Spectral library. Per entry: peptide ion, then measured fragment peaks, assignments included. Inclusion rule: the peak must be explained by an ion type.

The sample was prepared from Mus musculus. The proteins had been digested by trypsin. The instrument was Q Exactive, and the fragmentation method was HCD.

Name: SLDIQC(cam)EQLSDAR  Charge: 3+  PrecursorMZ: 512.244
133.042	113	C(cam) immonium
158.091	98	y1-NH3
173.128	853	a2
175.118	279	y1
183.112	66	b2-H2O
201.123	648	b2
229.117	112	internal LD
229.129	78	y2-NH3
242.149	71	internal IQ
246.155	999	y2
272.069	98	internal C(cam)E-H2O
289.096	53	internal QC(cam)
290.079	113	internal C(cam)E
316.149	413	b3
357.175	72	internal DIQ
361.182	109	y3
400.128	45	internal QC(cam)E-H2O
401.238	52	a4
418.138	76	internal QC(cam)E
429.233	61	b4
448.214	404	y4
561.298	351	y5
672.329	152	y6-NH3
689.357	142	y6
818.395	74	y7
978.429	102	y8
1106.482	48	y9
Probability correct: 99%

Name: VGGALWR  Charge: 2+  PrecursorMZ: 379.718
72.081	999	V immonium
86.096	517	L/I immonium
101.071	49	internal GA-CO
112.087	23	R-NH3 immonium
129.066	34	internal GA
129.102	105	a2
157.096	85	b2
158.092	25	y1-NH3
159.091	21	W immonium
175.118	214	y1
186.087	14	internal GGA
214.118	21	b3
299.172	16	internal GGAL
344.170	51	y2-NH3
361.199	17	y2
457.255	17	y3-NH3
474.280	31	y3
545.317	22	y4
602.338	76	y5
659.359	240	y6
Probability correct: 99%

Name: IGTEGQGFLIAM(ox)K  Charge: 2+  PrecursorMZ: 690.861
101.071	123	Q immonium
102.055	201	E immonium
120.081	464	F immonium
129.102	784	y1-H2O
130.086	289	y1-NH3
143.117	183	a2
147.112	533	y1
171.112	471	b2
230.149	226	y2-CH4SO
254.149	291	b3-H2O
270.108	265	internal GTE-H2O
272.159	137	b3
288.118	100	internal GTE
294.148	346	y2
301.186	375	y3-CH4SO
318.181	135	internal GFL
365.184	999	y3
383.192	173	b4-H2O
414.270	170	y4-CH4SO
478.268	395	y4
527.354	132	y5-CH4SO
591.351	249	y5
731.445	288	y7-CH4SO
738.422	157	y6
795.444	342	y7
885.444	106	b9-H2O
916.519	391	y9-CH4SO
980.526	398	y9
1045.566	105	y10-CH4SO
1203.637	126	y12-CH4SO
Probability correct: 99%

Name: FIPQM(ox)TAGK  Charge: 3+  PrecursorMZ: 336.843
70.066	917	P immonium
84.045	85	Q-NH3 immonium
84.081	363	K-NH3 immonium
86.097	849	L/I immonium
101.071	36	Q immonium
101.107	21	K immonium
120.081	999	F immonium
129.102	260	y1-H2O
130.086	120	y1-NH3
147.112	149	y1
186.123	60	y2-H2O
187.107	20	y2-NH3
198.123	84	internal PQ-CO
204.134	134	y2
226.118	169	internal PQ
233.164	651	a2
261.159	48	b2
275.171	47	y3
342.687	33	y7-CH4SO++
358.207	110	b3
365.680	191	y7-H2O++
374.685	20	y7++
505.242	61	y5-H2O
615.291	31	b5-H2O
616.273	73	b5-NH3
633.303	27	b5
Probability correct: 99%

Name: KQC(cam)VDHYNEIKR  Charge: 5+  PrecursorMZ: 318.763
110.071	901	H immonium
120.080	118	b2-H2O++
133.043	143	C(cam) immonium
136.075	678	Y immonium
175.118	952	y1
208.652	416	y3++
239.149	177	b2-H2O
240.133	140	b2-NH3
257.160	117	b2
264.168	149	y4-H2O++
303.213	999	y2
320.506	301	y7+++
358.849	530	y8+++
411.726	293	y6++
416.155	200	internal DHY
416.297	233	y3
480.255	316	y7++
512.189	119	internal C(cam)VDH
530.199	113	internal DHYN
537.769	195	y8++
545.339	124	y4
659.381	278	y5
822.444	360	y6
Probability correct: 99%

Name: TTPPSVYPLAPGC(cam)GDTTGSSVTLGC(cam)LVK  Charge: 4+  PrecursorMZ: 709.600
197.128	96	internal TL-H2O
199.107	92	internal TP
201.122	74	internal VT
203.102	212	b2
211.143	140	internal PL
215.138	117	internal TL
218.059	117	internal GC(cam)
246.180	308	y2
274.120	75	internal C(cam)L
282.144	97	b3-H2O
282.181	106	internal PLA
315.111	72	internal PGC(cam)
331.143	209	internal LGC(cam)
359.264	84	y3
381.213	282	internal PPSV
487.159	386	internal PGC(cam)GD
519.294	139	y4
544.275	706	internal PPSVY
576.315	784	y5
583.307	174	b6
588.207	118	internal PGC(cam)GDT
689.399	343	y6
728.359	108	b7-H2O
746.368	299	b7
790.447	999	y7
889.518	187	y8
896.411	66	y18-NH3++
904.927	130	y18++
905.430	173	y18++ isotope
976.544	177	y9
1009.530	94	b10-H2O
1027.538	115	b10
1063.583	91	y10
1120.598	241	y11
1221.650	67	y12
Probability correct: 99%